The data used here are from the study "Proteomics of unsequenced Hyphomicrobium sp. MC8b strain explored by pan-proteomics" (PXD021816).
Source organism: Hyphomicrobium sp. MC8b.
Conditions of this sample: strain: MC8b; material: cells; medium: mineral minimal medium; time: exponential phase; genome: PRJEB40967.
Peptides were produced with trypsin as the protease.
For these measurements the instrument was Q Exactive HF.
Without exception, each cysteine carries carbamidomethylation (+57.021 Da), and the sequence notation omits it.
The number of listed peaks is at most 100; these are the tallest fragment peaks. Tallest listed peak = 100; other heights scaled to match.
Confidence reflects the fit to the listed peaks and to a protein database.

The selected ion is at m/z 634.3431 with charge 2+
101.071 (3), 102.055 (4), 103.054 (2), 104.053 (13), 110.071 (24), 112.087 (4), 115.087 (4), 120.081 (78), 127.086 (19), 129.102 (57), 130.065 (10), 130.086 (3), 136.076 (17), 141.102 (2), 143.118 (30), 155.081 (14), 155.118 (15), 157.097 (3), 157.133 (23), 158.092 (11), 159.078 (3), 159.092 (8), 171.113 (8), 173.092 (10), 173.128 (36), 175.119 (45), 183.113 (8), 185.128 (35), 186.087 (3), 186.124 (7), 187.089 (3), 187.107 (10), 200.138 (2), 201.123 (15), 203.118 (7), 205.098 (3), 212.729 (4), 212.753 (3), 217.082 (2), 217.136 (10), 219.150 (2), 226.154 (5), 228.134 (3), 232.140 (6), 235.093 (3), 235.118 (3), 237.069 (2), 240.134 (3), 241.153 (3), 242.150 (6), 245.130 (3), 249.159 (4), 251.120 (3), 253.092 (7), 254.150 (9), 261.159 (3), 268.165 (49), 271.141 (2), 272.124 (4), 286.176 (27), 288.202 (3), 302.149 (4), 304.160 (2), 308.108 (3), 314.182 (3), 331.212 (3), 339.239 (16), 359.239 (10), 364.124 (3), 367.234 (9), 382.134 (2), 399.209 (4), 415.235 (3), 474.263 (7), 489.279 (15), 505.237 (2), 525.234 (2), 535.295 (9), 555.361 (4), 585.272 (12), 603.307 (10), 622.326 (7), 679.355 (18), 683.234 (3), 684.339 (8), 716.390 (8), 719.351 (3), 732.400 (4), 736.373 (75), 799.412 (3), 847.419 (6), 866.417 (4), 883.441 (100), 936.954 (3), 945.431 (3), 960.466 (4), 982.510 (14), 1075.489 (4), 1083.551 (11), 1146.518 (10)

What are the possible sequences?
1) LATVFGGSGFVGR	99%

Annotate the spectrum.
y9 (883.441); imm(F) (120.081); y8 (736.373); internal VG-CO (129.102); b3-H2O (268.165); y1 (175.119); internal TV-CO (173.128); b2 (185.128); b3 (286.176); a2 (157.133); y7 (679.355); internal TV (201.123); y10 (982.510); internal AT-H2O (155.081); y11 (1083.551); y1-NH3 (158.092); internal AT (173.092); b4-H2O (367.234); y5 (535.295); internal TV-H2O (183.113); y6 (622.326); y2 (232.140); imm(R-NH3) (112.087); y9-NH3 (866.417); y3 (331.212); y8-NH3 (719.351); y3-NH3 (314.182); internal FG (205.098); internal VG (157.097)

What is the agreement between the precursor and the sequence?
Calculation gives m/z 634.3433, hence an error of -0.3 ppm.

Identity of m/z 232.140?
The identity of the m/z 232.140 peak is y2: the last 2 residues (GR), charge 1+.